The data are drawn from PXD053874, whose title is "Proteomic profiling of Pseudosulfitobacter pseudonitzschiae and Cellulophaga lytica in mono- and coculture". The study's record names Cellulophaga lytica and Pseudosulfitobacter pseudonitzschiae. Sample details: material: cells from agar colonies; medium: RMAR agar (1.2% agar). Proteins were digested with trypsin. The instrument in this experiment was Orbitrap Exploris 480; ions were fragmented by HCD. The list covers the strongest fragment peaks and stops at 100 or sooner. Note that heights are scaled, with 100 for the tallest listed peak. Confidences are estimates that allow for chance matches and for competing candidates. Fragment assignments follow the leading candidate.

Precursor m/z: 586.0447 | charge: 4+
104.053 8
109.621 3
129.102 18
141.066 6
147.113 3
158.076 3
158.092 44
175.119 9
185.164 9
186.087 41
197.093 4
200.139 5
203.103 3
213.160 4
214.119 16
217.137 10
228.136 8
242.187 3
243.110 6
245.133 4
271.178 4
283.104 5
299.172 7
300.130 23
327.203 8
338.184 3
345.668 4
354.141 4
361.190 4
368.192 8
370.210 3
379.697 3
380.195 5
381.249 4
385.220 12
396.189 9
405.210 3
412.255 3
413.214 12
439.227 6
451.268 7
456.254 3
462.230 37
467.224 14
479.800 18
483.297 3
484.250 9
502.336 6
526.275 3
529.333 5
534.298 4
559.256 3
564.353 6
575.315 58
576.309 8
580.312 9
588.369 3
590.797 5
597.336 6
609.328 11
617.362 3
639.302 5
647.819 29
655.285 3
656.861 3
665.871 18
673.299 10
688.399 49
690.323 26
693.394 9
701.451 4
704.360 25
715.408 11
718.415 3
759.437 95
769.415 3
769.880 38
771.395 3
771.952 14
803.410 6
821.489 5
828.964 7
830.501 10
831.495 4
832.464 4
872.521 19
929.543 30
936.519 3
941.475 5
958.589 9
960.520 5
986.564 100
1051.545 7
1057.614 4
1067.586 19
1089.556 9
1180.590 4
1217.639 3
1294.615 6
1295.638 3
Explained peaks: 175.119 -> y1 +R, 338.184 -> y2 +Y, 451.268 -> y3 +L, 564.353 -> y4 +I, 693.394 -> y5 +E, 821.489 -> y6 +K, 936.519 -> y7 +D, 1051.545 -> y8 +D, 526.275 -> y8^2+, 1180.590 -> y9 +E, 590.797 -> y9^2+, 1294.615 -> y10 +N, 647.819 -> y10^2+, 704.360 -> y11^2+ +I, 769.880 -> y12^2+ +M, 361.190 -> b3 +KTM, 690.323 -> b6 +TNN, 345.668 -> b6^2+, 803.410 -> b7 +I, 158.092 -> y1-17, 639.302 -> y10-17^2+, 559.256 -> b5-17, 673.299 -> b6-17, 104.053 -> imm M
Best match: KTMTNNIMINEDDKEILYR
Confidence: almost certain, 99%
Mass error: +1.8 ppm
Intensity explained: 23%
Bonds covered: 14 of 18
Source protein: Response regulator receiver (Celly_2658, F0R9Y0)
Protein's organism: Cellulophaga lytica
Measured neutral mass: 2340.150 Da
Order taken from the database: K1-M3, T4-N6
Probably co-isolated: NAGGLAIIGTER/2 at m/z 586.33, with 186.087 -> b2, 243.110 -> b3, 300.130 -> b4, 405.210 -> y3, 413.214 -> b5, 462.230 -> y4, 484.250 -> b6, 575.315 -> y5, 597.336 -> b7, 688.399 -> y6, 759.437 -> y7, 872.521 -> y8, 929.543 -> y9, 986.564 -> y10